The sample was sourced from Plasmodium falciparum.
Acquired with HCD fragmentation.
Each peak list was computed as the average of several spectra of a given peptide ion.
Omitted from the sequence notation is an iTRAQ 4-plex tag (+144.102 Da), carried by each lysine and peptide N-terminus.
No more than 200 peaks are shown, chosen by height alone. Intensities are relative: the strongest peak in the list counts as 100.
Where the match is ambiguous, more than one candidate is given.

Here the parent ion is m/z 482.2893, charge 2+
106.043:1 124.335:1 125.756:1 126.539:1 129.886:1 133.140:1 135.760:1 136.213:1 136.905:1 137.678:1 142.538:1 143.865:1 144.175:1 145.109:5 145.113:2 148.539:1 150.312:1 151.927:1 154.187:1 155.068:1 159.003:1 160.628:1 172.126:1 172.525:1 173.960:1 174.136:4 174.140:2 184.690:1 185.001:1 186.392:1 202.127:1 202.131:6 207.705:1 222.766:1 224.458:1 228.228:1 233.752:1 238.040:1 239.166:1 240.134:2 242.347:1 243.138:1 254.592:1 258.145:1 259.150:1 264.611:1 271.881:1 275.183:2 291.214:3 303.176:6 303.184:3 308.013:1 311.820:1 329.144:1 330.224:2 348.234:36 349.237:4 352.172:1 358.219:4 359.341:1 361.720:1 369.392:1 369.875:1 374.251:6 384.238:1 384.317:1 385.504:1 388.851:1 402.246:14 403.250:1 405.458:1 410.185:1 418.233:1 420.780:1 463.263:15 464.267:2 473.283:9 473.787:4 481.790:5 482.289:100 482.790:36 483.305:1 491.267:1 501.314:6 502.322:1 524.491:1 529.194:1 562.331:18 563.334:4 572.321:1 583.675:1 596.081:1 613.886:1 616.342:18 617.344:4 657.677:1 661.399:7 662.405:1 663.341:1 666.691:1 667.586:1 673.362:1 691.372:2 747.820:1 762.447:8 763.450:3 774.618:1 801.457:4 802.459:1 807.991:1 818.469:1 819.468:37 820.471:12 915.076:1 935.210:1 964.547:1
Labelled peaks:
- prec++, 482.289
- prec++ 13C, 482.790
- y2, 348.234
- y4, 562.331
- b5, 616.342
- y3, 463.263
- b3, 402.246
- prec-H2O++, 473.283
- y6, 762.447
- y5, 661.399
- b2, 303.176
- a3, 374.251
- b1, 202.131
- b4, 501.314
- tag ion, 145.109
- a1, 174.136
- prec-H2O++ 13C, 473.787
- b5 13C, 617.344
- y4 13C, 563.334
- y2 13C, 349.237
- y6 13C, 763.450
- y1, 291.214
- a2, 275.183
- y2-H2O, 330.224
- y3 13C, 464.267
- b3-H2O, 384.238
- b3 13C, 403.250
- y5 13C, 662.405
- b4 13C, 502.322
- b6, 673.362
Possible identities:
1. GTVVDGK - confident, 99%
Bond coverage: 6 of 6